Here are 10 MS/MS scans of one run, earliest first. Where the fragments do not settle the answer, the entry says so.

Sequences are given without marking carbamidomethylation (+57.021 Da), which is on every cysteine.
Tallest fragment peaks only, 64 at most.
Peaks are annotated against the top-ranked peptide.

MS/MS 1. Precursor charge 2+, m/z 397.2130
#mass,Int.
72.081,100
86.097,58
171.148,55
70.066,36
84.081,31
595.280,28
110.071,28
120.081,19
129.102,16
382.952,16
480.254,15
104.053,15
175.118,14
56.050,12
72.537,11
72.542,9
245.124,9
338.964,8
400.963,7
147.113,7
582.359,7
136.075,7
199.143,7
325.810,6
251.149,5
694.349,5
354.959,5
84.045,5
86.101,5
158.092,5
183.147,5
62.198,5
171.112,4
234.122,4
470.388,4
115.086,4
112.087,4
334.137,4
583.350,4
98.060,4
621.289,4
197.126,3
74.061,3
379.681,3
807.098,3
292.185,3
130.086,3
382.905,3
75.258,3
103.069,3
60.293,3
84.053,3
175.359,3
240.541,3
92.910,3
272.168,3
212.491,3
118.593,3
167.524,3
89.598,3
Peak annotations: 72.081 is immonium V, 171.148 is a2, 595.280 is y5, 120.081 is immonium F, 480.254 is y4, 175.118 is y1, 245.124 is y2-17, 199.143 is b2, 694.349 is y6, 158.092 is y1-17, 112.087 is immonium R-17, 334.137 is DAF internal
Sequence: VVDAFSR
Estimated confidence: very likely, 95%
Close rivals: none close
PTMs: none; Theoretical neutral mass: 792.4130 Da; Precursor error: -2.0 ppm; Bond coverage: 4 of 6; Source protein: GTP cyclohydrolase 1 (folE, A0A0K2GHX1); Measured neutral mass: 792.411 Da; Stretches of unproven order: A4-S6

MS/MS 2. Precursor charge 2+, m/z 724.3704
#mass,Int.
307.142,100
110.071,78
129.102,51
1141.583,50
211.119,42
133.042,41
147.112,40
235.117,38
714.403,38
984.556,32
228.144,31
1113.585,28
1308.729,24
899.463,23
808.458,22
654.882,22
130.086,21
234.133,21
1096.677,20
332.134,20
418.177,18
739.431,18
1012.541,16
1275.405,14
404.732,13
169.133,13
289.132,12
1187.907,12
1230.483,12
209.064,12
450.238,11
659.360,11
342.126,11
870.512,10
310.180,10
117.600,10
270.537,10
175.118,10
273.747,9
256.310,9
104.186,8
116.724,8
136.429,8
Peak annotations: 307.142 is y2, 129.102 is y1-18, 1141.583 is b10, 211.119 is b2-17, 133.042 is immonium C(cam), 147.112 is y1, 984.556 is a9, 228.144 is b2, 899.463 is b8, 130.086 is y1-17, 418.177 is y3-18, 739.431 is b7, 1012.541 is b9, 289.132 is y2-18, 450.238 is b8(2+)
Sequence: ARPVTTLCIECK
Estimated confidence: very likely, 90%
Close rivals: none close
PTMs: only the fixed ones; Theoretical neutral mass: 1446.7323 Da; Precursor error: -4.2 ppm; Bond coverage: 6 of 11; Source protein: Putative RNA polymerase-binding protein DksA (NITMOv2_0208, A0A0K2G7Q6); Measured neutral mass: 1446.726 Da; Stretches of unproven order: A1-R2, P3-L7

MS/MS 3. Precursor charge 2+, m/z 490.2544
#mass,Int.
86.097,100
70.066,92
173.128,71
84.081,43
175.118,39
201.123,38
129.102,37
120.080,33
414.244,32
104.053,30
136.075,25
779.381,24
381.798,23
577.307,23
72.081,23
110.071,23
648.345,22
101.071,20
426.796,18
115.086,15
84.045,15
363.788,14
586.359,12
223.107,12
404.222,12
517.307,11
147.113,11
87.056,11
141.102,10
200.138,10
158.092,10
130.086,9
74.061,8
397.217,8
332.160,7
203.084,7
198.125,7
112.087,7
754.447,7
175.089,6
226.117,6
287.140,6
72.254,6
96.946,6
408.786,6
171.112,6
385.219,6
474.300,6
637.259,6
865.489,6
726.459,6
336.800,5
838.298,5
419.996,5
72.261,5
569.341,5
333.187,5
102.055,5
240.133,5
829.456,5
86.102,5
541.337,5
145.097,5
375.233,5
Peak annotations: 86.097 is immonium L/I, 70.066 is immonium P, 173.128 is a2, 175.118 is y1, 201.123 is b2, 414.244 is y4, 104.053 is immonium M, 136.075 is immonium Y, 779.381 is y7, 577.307 is y5, 648.345 is y6, 158.092 is y1-17, 397.217 is y4-17, 332.160 is b3, 203.084 is MA internal, 112.087 is immonium R-17, 175.089 is MA-28 internal, 240.133 is PAA internal
Sequence: SLMAYPAAR
Estimated confidence: near certain, 99%
Close rivals: none close
PTMs: none; Theoretical neutral mass: 978.4957 Da; Precursor error: -1.5 ppm; Bond coverage: 5 of 8; Source protein: Orotate phosphoribosyltransferase (pyrE, A0A0K2G6V4); Measured neutral mass: 978.494 Da; Stretches of unproven order: S1-L2, P6-A8

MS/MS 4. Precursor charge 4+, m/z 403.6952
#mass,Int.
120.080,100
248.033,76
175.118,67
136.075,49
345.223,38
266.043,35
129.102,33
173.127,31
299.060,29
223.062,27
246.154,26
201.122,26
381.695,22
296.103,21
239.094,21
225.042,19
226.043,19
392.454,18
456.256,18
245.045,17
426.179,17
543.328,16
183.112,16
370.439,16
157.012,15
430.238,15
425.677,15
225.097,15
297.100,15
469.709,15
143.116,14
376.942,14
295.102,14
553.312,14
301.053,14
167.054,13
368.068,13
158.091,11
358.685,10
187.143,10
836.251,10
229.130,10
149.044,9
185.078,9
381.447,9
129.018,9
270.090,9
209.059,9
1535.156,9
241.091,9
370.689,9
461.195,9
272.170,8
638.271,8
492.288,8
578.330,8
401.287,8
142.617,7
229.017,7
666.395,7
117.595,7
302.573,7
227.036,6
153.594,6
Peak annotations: 120.080 is immonium F, 175.118 is y1, 345.223 is y3, 246.154 is y2, 426.179 is b7(2+) isotope, 425.677 is b7(2+), 225.097 is b2, 158.091 is y1-17, 229.130 is y2-17, 461.195 is b8(2+), 638.271 is b5, 492.288 is y4
Sequence: SHEFHPDAQAFVAR
Estimated confidence: near certain, 99%
Close rivals: none close
PTMs: none; Theoretical neutral mass: 1610.7590 Da; Precursor error: -4.5 ppm; Bond coverage: 8 of 13; Source protein: DUF3619 family protein (NITMOv2_4566, A0A0K2GJB1); Measured neutral mass: 1610.752 Da; Stretches of unproven order: S1-H2, E3-H5, P6-D7, Q9-A10

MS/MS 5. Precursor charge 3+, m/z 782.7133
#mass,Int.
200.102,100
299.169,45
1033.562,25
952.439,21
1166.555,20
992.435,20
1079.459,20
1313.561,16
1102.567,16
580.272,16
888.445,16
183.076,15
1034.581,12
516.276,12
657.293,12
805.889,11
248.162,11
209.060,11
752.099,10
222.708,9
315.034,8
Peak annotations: 1033.562 is y9, 992.435 is b8, 1079.459 is b9, 1313.561 is b11, 657.293 is b11(2+), 248.162 is y2
Sequence: RTPYEETDSPHPLNQYGLTK
Estimated confidence: toss-up, 60%
Close rivals: none close
Measured neutral mass: 2345.118 Da

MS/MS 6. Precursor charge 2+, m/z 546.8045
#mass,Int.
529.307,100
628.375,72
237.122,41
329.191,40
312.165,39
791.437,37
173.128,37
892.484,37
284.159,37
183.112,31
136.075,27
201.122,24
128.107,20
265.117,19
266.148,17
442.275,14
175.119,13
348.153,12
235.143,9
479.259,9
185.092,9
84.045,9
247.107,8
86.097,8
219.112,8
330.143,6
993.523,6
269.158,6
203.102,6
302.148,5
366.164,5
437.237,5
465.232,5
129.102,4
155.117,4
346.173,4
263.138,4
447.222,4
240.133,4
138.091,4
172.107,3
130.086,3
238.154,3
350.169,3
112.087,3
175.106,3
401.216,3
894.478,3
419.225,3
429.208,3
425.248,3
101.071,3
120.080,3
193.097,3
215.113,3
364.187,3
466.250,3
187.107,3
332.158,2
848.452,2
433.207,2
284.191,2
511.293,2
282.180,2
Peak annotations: 529.307 is y5, 628.375 is y6, 237.122 is TY-28 internal, 329.191 is y3, 312.165 is y3-17, 791.437 is y7, 173.128 is a2, 892.484 is y8, 284.159 is b3-18, 183.112 is b2-18, 136.075 is immonium Y, 201.122 is b2, 265.117 is TY internal, 442.275 is y4, 175.119 is y1, 348.153 is TTY-18 internal, 235.143 is YV-28 internal, 185.092 is TT-18 internal, 247.107 is TY-18 internal, 86.097 is immonium L/I, 993.523 is y9, 203.102 is TT internal, 366.164 is TTY internal, 437.237 is a4, 465.232 is b4, 346.173 is TYV-18 internal, 263.138 is YV internal, 447.222 is b4-18, 350.169 is YVS internal, 112.087 is immonium R-17, 175.106 is TT-28 internal, 425.248 is y4-17, 215.113 is y2-17, 364.187 is TYV internal, 187.107 is VS internal, 332.158 is YVS-18 internal, 511.293 is y5-18
Sequence: VTTYVSLPGR
Estimated confidence: near certain, 99%
Close rivals: none close
PTMs: none; Theoretical neutral mass: 1091.5975 Da; Precursor error: -2.8 ppm; Bond coverage: 8 of 9; Source protein: Ribonuclease G (rng, A0A0K2G8M1); Measured neutral mass: 1091.594 Da; Stretches of unproven order: P8-G9

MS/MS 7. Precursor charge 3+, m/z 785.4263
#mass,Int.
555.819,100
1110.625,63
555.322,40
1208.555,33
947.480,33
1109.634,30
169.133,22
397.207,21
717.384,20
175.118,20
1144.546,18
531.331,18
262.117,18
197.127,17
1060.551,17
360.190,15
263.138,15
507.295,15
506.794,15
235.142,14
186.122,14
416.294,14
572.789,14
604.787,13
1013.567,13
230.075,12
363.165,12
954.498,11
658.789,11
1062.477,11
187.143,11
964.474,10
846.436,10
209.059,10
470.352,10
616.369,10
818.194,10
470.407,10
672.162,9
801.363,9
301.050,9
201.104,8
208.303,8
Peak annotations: 947.480 is y8, 717.384 is y6, 531.331 is y4, 1060.551 is y9, 416.294 is y3, 964.474 is y18(2+), 846.436 is y7
Sequence: KIGKPAVEPMATALTEADDRLK
Estimated confidence: very likely, 90%
Close rivals: none close
PTMs: none; Theoretical neutral mass: 2353.2675 Da; Precursor error: -4.4 ppm; Bond coverage: 7 of 21; Source protein: HEAT repeat domain-containing protein (NITMOv2_4495, A0A0K2GJ17); Measured neutral mass: 2353.257 Da; Stretches of unproven order: K1-K4, P5-A13, A17-D18, R20-K22

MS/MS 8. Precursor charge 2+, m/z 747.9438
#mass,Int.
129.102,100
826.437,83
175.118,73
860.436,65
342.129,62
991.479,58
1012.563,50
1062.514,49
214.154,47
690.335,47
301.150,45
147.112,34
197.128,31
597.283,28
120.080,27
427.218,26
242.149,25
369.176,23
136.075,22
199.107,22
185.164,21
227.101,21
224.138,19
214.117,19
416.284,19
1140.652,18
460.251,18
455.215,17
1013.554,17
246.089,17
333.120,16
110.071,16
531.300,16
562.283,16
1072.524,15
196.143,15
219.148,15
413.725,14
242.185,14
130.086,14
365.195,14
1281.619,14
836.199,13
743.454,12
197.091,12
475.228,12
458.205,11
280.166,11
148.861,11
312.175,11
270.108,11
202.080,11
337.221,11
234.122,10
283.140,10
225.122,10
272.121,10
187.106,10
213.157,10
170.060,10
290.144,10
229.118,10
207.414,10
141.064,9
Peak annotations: 129.102 is y1-18, 1012.563 is y10, 214.154 is a2, 147.112 is y1, 242.149 is b2, 224.138 is b2-18, 416.284 is y4, 1140.652 is y11, 531.300 is b10-18(2+), 130.086 is y1-17, 743.454 is y7, 337.221 is b3-18, 225.122 is b2-17
Sequence: QILKPGDVIDVAVK
Estimated confidence: very likely, 90%
Close rivals: none close
PTMs: none; Theoretical neutral mass: 1493.8817 Da; Precursor error: -5.8 ppm; Bond coverage: 6 of 13; Source protein: Penicillin-binding protein 1A (mrcA, A0A0K2GID9); Measured neutral mass: 1493.873 Da; Stretches of unproven order: Q1-I2, P5-D7, V8-D10, V11-V13
Probably mixed in: VSNMAMGITEAVDR (2+), giving 175.118 is y1, 187.106 is b2, 290.144 is y2, 301.150 is b3, 460.251 is y4, 690.335 is y6, 991.479 is y9, 1062.514 is y10

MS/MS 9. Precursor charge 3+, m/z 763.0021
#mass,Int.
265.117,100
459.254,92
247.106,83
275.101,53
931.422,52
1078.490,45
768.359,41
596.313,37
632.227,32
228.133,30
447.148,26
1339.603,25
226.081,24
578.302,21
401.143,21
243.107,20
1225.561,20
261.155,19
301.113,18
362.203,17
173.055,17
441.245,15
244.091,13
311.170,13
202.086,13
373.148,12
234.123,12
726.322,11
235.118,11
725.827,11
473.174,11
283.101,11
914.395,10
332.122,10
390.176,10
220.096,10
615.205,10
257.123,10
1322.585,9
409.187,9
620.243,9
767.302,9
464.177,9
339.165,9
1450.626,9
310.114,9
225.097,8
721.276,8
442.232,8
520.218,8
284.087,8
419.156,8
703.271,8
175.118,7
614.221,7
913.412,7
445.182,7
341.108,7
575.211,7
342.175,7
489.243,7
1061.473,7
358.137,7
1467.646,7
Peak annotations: 265.117 is a2, 459.254 is y4, 275.101 is b2-18, 931.422 is y8, 1078.490 is y9, 768.359 is y7, 596.313 is y5, 632.227 is b6-18, 228.133 is VQ internal, 447.148 is b4-18, 1339.603 is y11, 578.302 is y5-18, 243.107 is QN internal, 1225.561 is y10, 261.155 is y2, 301.113 is GDQ internal, 362.203 is y3, 173.055 is GD internal, 441.245 is y4-18, 244.091 is DQ internal, 235.118 is HP internal, 473.174 is YGDH internal, 914.395 is y8-17, 332.122 is b3-18, 390.176 is QNF internal, 257.123 is QGA internal, 1322.585 is y11-17, 409.187 is NFF internal, 464.177 is YGDQ internal, 1450.626 is y12-17, 310.114 is GDH internal, 721.276 is b7, 442.232 is y4-17, 703.271 is b7-18, 913.412 is y8-18, 575.211 is b5-18, 342.175 is VQN internal, 489.243 is VQNF internal, 1061.473 is y9-17, 358.137 is GDQG internal, 1467.646 is y12
Sequence: EYGDQGAVQNFFYGDHPTNK
Estimated confidence: near certain, 99%
Close rivals: none close
PTMs: none; Theoretical neutral mass: 2285.9978 Da; Precursor error: -5.8 ppm; Bond coverage: 11 of 19; Source protein: Peptidase M48 domain-containing protein (NITMOv2_1069, A0A0K2G986); Measured neutral mass: 2285.984 Da; Stretches of unproven order: E1-A7, G14-D15, N19-K20

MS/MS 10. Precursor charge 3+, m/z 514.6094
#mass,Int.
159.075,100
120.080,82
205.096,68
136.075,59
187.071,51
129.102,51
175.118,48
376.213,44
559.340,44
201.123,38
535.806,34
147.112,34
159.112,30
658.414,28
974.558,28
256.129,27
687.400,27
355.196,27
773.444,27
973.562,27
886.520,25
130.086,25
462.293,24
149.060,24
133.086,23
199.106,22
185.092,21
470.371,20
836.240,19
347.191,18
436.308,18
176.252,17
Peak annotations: 159.075 is a2, 187.071 is b2, 175.118 is y1, 535.806 is y9(2+), 658.414 is y5, 974.558 is y8 isotope, 773.444 is y6, 973.562 is y8, 886.520 is y7
Sequence: DAGDLPSLDELIKR
Estimated confidence: near certain, 99%
Close rivals: none close
PTMs: none; Theoretical neutral mass: 1540.8097 Da; Precursor error: -2.1 ppm; Bond coverage: 7 of 13; Source protein: L-2-hydroxyglutarate oxidase (NITMOv2_3317, A0A0K2GFH2); Measured neutral mass: 1540.806 Da; Stretches of unproven order: D1-A2, G3-L5, E10-K13

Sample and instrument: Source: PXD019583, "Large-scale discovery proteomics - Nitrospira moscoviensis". Species: Nitrospira moscoviensis. Sample conditions: run type: fraction series; strain: M-1; genome: NZ_CP011801.1; material: cells; medium: NOB mineral salts medium with nitrite; setting: membrane bioreactor, steady state; extract: soluble protein fraction, high pH reversed-phase fractionated; fraction: high pH fraction 4. Enzyme used for proteolysis: trypsin. Data acquired on Q Exactive.